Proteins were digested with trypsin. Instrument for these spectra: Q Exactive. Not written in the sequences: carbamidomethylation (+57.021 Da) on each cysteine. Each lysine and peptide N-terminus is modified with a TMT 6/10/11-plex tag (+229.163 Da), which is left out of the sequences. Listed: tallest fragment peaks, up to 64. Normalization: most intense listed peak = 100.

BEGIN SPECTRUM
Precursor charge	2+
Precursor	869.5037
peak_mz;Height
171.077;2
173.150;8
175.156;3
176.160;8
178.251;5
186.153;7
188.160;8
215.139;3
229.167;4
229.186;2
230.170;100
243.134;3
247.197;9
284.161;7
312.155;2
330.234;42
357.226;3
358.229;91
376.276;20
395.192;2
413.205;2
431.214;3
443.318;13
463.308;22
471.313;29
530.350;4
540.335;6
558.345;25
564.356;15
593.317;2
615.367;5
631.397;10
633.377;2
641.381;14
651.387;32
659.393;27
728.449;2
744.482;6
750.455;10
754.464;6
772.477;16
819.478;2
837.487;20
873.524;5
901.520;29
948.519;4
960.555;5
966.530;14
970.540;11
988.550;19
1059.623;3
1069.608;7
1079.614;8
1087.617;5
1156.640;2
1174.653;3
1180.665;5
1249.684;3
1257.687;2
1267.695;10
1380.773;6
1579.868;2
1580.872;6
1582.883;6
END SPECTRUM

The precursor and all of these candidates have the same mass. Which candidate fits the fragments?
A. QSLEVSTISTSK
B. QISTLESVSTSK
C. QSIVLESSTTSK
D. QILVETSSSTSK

B = QISTLESVSTSK. Match counts for b and y ions: 10 for A, 20 for B, 8 for C and 10 for D.

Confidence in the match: 99%
Marked peaks: internal TL at 215.139, whole tag at 230.170, internal LE at 243.134, a1 at 330.234, b1 at 358.229, y1 at 376.276, internal STLE at 431.214, a2 at 443.318, y2 at 463.308, b2 at 471.313, a3 at 530.350, b3-H2O at 540.335, b3 at 558.345, y3 at 564.356, a4 at 631.397, y4-H2O at 633.377, b4-H2O at 641.381, y4 at 651.387, b4 at 659.393, a5 at 744.482, y5 at 750.455, b5-H2O at 754.464, b5 at 772.477, y6-H2O at 819.478, y6 at 837.487, a6 at 873.524, b6 at 901.520, y7-H2O at 948.519, a7 at 960.555, y7 at 966.530, b7-H2O at 970.540, b7 at 988.550, a8 at 1059.623, b8-H2O at 1069.608, y8 at 1079.614, b8 at 1087.617, b9-H2O at 1156.640, b9 at 1174.653, y9 at 1180.665, y10-H2O at 1249.684, b10-H2O at 1257.687, y10 at 1267.695, y11 at 1380.773